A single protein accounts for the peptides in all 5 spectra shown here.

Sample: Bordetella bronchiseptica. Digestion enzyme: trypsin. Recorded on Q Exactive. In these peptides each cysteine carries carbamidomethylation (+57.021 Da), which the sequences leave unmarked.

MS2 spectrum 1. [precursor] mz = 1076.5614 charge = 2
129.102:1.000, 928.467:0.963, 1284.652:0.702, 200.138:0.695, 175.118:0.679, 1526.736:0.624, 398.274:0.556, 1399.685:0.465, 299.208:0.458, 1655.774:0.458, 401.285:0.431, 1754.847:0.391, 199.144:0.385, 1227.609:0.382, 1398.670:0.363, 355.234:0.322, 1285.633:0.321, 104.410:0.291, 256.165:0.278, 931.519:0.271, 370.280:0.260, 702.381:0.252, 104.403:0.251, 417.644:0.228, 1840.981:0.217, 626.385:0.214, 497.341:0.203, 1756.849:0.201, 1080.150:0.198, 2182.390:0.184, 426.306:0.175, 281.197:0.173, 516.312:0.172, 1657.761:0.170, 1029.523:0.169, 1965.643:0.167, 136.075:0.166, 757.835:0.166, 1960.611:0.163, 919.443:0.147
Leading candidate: AKVVVEGANGPTTPEADDILR 99%
Peak labels:
129.102:1.000 [n/a], 928.467:0.963 [y8], 1284.652:0.702 [y12], 200.138:0.695 [b2], 175.118:0.679 [y1], 1526.736:0.624 [y15], 398.274:0.556 [b4], 1399.685:0.465 [y13 isotope], 299.208:0.458 [b3], 1655.774:0.458 [y16], 401.285:0.431 [y3], 1754.847:0.391 [y17], 199.144:0.385 [int. VV], 1227.609:0.382 [y11], 1398.670:0.363 [y13], 355.234:0.322 [n/a], 1285.633:0.321 [n/a], 104.410:0.291 [n/a], 256.165:0.278 [n/a], 931.519:0.271 [n/a], 370.280:0.260 [a4], 702.381:0.252 [y6], 104.403:0.251 [n/a], 417.644:0.228 [n/a], 1840.981:0.217 [n/a], 626.385:0.214 [b6], 497.341:0.203 [b5], 1756.849:0.201 [n/a], 1080.150:0.198 [n/a], 2182.390:0.184 [n/a], 426.306:0.175 [int. KVVV], 281.197:0.173 [b3-H2O], 516.312:0.172 [y4], 1657.761:0.170 [n/a], 1029.523:0.169 [y9], 1965.643:0.167 [n/a], 136.075:0.166 [n/a], 757.835:0.166 [n/a], 1960.611:0.163 [n/a], 919.443:0.147 [n/a]

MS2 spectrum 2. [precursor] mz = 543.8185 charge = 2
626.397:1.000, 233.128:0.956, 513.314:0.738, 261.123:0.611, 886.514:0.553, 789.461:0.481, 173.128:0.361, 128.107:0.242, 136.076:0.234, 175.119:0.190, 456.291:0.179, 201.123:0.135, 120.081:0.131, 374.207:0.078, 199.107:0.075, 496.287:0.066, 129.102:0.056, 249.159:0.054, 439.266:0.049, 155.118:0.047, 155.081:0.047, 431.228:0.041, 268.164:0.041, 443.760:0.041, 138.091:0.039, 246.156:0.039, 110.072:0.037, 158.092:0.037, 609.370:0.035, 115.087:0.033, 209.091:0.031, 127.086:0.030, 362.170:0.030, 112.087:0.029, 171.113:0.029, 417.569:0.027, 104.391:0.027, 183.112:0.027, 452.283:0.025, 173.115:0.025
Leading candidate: VTPYLGPLAR 99%
Peak labels:
626.397:1.000 [y6], 233.128:0.956 [int. PY-CO], 513.314:0.738 [y5], 261.123:0.611 [int. PY], 886.514:0.553 [y8], 789.461:0.481 [y7], 173.128:0.361 [a2], 128.107:0.242 [n/a], 136.076:0.234 [imm. Y], 175.119:0.190 [y1], 456.291:0.179 [y4], 201.123:0.135 [b2], 120.081:0.131 [n/a], 374.207:0.078 [int. PYL], 199.107:0.075 [int. TP], 496.287:0.066 [y5-NH3], 129.102:0.056 [n/a], 249.159:0.054 [n/a], 439.266:0.049 [y4-NH3], 155.118:0.047 [n/a], 155.081:0.047 [int. GP], 431.228:0.041 [int. PYLG], 268.164:0.041 [int. LGP], 443.760:0.041 [y8++], 138.091:0.039 [n/a], 246.156:0.039 [y2], 110.072:0.037 [n/a], 158.092:0.037 [y1-NH3], 609.370:0.035 [y6-NH3], 115.087:0.033 [n/a], 209.091:0.031 [n/a], 127.086:0.030 [int. GP-CO], 362.170:0.030 [int. TPY], 112.087:0.029 [imm. R-NH3], 171.113:0.029 [int. LG], 417.569:0.027 [n/a], 104.391:0.027 [n/a], 183.112:0.027 [b2-H2O], 452.283:0.025 [n/a], 173.115:0.025 [n/a]

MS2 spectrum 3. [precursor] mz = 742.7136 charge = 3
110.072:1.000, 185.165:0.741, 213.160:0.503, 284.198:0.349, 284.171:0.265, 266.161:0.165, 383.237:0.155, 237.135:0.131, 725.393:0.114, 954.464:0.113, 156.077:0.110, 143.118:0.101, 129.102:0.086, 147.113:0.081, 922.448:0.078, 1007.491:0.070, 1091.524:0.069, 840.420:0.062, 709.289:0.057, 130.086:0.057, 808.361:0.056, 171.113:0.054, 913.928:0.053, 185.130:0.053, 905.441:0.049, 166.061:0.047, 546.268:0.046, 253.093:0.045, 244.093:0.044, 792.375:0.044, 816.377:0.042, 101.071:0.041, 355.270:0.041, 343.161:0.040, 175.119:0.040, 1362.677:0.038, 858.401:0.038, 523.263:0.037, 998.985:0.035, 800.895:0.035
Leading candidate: VIAVQDHTGTIHNDGGLDVHK 99%
Peak labels:
110.072:1.000 [imm. H], 185.165:0.741 [a2], 213.160:0.503 [b2], 284.198:0.349 [b3], 284.171:0.265 [y2], 266.161:0.165 [y2-H2O], 383.237:0.155 [y3], 237.135:0.131 [int. VH], 725.393:0.114 [y7], 954.464:0.113 [y9], 156.077:0.110 [n/a], 143.118:0.101 [int. AV-CO], 129.102:0.086 [y1-H2O], 147.113:0.081 [y1], 922.448:0.078 [b18++], 1007.491:0.070 [y19++], 1091.524:0.069 [y10], 840.420:0.062 [y8], 709.289:0.057 [n/a], 130.086:0.057 [y1-NH3], 808.361:0.056 [n/a], 171.113:0.054 [int. AV], 913.928:0.053 [n/a], 185.130:0.053 [int. IA], 905.441:0.049 [n/a], 166.061:0.047 [n/a], 546.268:0.046 [y10++], 253.093:0.045 [int. DH], 244.093:0.044 [int. QD], 792.375:0.044 [y15-NH3++], 816.377:0.042 [n/a], 101.071:0.041 [imm. Q], 355.270:0.041 [n/a], 343.161:0.040 [int. VQD], 175.119:0.040 [n/a], 1362.677:0.038 [y13], 858.401:0.038 [y16++], 523.263:0.037 [n/a], 998.985:0.035 [y19-NH3++], 800.895:0.035 [y15++]

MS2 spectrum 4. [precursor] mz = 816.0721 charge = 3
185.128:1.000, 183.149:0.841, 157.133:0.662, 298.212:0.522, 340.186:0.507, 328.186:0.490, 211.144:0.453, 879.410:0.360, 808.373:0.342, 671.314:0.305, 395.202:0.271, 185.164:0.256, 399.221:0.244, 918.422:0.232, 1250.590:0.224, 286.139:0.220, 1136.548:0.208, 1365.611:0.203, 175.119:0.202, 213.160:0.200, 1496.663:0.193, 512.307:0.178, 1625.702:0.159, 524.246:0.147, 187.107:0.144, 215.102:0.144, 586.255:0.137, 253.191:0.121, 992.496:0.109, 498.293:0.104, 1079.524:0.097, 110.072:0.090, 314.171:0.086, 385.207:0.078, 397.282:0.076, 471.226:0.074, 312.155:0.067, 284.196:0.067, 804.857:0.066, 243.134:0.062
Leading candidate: ALIVDVPIEMDNGSIAHFEGYR 99%
Peak labels:
185.128:1.000 [b2], 183.149:0.841 [int. PI-CO], 157.133:0.662 [a2], 298.212:0.522 [b3], 340.186:0.507 [int. PIE], 328.186:0.490 [int. IVD], 211.144:0.453 [int. PI], 879.410:0.360 [y7], 808.373:0.342 [y6], 671.314:0.305 [y5], 395.202:0.271 [y3], 185.164:0.256 [int. IV-CO], 399.221:0.244 [n/a], 918.422:0.232 [y16++], 1250.590:0.224 [y11], 286.139:0.220 [n/a], 1136.548:0.208 [y10], 1365.611:0.203 [y12], 175.119:0.202 [y1], 213.160:0.200 [int. IV], 1496.663:0.193 [y13], 512.307:0.178 [b5], 1625.702:0.159 [y14], 524.246:0.147 [y4], 187.107:0.144 [int. VD-CO], 215.102:0.144 [int. VD], 586.255:0.137 [int. PIEMD], 253.191:0.121 [n/a], 992.496:0.109 [y8], 498.293:0.104 [n/a], 1079.524:0.097 [y9], 110.072:0.090 [imm. H], 314.171:0.086 [int. VDV], 385.207:0.078 [n/a], 397.282:0.076 [b4], 471.226:0.074 [int. PIEM], 312.155:0.067 [int. DVP], 284.196:0.067 [n/a], 804.857:0.066 [n/a], 243.134:0.062 [int. IE]

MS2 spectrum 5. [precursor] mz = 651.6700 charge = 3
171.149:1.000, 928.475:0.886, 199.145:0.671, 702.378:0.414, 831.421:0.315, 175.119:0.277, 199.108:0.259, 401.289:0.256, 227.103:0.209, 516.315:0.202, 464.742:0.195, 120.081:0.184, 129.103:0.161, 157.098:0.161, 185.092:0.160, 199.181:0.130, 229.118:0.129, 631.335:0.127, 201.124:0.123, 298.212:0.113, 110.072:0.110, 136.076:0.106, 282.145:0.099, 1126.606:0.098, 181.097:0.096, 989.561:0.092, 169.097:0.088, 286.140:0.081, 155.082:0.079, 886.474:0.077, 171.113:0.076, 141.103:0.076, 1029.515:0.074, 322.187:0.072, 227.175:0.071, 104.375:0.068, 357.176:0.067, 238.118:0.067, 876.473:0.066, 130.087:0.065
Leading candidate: VVVEGANGPTTPEADDILR 99%
Peak labels:
171.149:1.000 [a2], 928.475:0.886 [y8], 199.145:0.671 [b2], 702.378:0.414 [y6], 831.421:0.315 [y7], 175.119:0.277 [y1], 199.108:0.259 [int. PT], 401.289:0.256 [y3], 227.103:0.209 [int. PE], 516.315:0.202 [y4], 464.742:0.195 [y8++], 120.081:0.184 [n/a], 129.103:0.161 [n/a], 157.098:0.161 [n/a], 185.092:0.160 [n/a], 199.181:0.130 [int. IL-CO], 229.118:0.129 [int. VE], 631.335:0.127 [y5], 201.124:0.123 [int. VE-CO], 298.212:0.113 [b3], 110.072:0.110 [n/a], 136.076:0.106 [n/a], 282.145:0.099 [n/a], 1126.606:0.098 [n/a], 181.097:0.096 [int. PT-H2O], 989.561:0.092 [n/a], 169.097:0.088 [n/a], 286.140:0.081 [int. VEG], 155.082:0.079 [int. GP], 886.474:0.077 [n/a], 171.113:0.076 [int. PT-CO], 141.103:0.076 [n/a], 1029.515:0.074 [y9], 322.187:0.072 [n/a], 227.175:0.071 [int. IL], 104.375:0.068 [n/a], 357.176:0.067 [int. VEGA], 238.118:0.067 [n/a], 876.473:0.066 [n/a], 130.087:0.065 [n/a]

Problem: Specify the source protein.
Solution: Glutamate dehydrogenase (gdhA, A0ABR4RHF3).

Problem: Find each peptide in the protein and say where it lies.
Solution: VTPYLGPLAR (31-40), ALIVDVPIEMDNGSIAHFEGYR (51-72), VIAVQDHTGTIHNDGGLDVHK (250-270), AKVVVEGANGPTTPEADDILR (322-342), VVVEGANGPTTPEADDILR (324-342).

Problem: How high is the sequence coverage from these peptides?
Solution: Coverage by residue: 74 of 429 (17%).